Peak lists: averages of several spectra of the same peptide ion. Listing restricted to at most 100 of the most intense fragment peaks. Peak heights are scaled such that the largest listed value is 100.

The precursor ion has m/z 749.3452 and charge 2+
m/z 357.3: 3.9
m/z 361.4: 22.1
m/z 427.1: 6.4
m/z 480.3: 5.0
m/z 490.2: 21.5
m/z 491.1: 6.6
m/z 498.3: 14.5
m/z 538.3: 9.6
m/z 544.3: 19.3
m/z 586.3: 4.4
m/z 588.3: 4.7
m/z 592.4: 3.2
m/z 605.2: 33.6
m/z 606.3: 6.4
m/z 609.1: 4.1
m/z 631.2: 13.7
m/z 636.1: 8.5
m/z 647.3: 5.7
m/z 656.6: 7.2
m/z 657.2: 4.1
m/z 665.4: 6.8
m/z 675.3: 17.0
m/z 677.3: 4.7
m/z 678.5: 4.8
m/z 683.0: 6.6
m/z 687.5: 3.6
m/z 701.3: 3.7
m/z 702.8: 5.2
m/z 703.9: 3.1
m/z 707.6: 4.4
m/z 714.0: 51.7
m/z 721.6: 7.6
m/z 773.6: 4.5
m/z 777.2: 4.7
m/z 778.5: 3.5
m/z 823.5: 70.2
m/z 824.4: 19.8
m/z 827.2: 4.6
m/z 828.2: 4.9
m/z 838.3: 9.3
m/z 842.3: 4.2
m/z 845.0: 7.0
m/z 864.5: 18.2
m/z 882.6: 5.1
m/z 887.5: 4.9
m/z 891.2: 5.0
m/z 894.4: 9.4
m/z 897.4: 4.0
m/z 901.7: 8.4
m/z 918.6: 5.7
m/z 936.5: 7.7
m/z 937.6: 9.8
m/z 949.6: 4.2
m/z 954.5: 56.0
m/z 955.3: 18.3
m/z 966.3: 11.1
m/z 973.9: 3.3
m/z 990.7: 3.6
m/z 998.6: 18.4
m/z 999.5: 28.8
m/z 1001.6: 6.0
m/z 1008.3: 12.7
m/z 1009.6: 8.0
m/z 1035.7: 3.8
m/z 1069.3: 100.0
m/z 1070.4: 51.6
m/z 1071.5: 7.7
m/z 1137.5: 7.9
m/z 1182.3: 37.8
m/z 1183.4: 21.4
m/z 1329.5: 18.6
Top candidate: APFLDMAFDEWR, 0.99
Molecular formula: C70H96N16O19S
Theoretical neutral mass: 1496.6758 Da
Matched intensity: 63%
Taxon: Escherichia coli
Assignments: 361.4 (y2); 490.2 (y3); 491.1 (y3 iso1); 544.3 (b5); 588.3 (y4-NH3); 605.2 (y4); 606.3 (y4 iso1); 647.3 (a6); 657.2 (b6-H2O); 665.4 (y10++); 675.3 (b6); 714.0 (y11++); 823.5 (y6); 824.4 (y6 iso1); 936.5 (y7-H2O); 954.5 (y7); 1008.3 (b9); 1069.3 (y8); 1070.4 (y8 iso1); 1137.5 (b10); 1182.3 (y9); 1183.4 (y9 iso1); 1329.5 (y10)

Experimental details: Sample organism: Escherichia coli. Acquired with CID fragmentation. The fragment scans are low resolution (about ±0.5 m/z).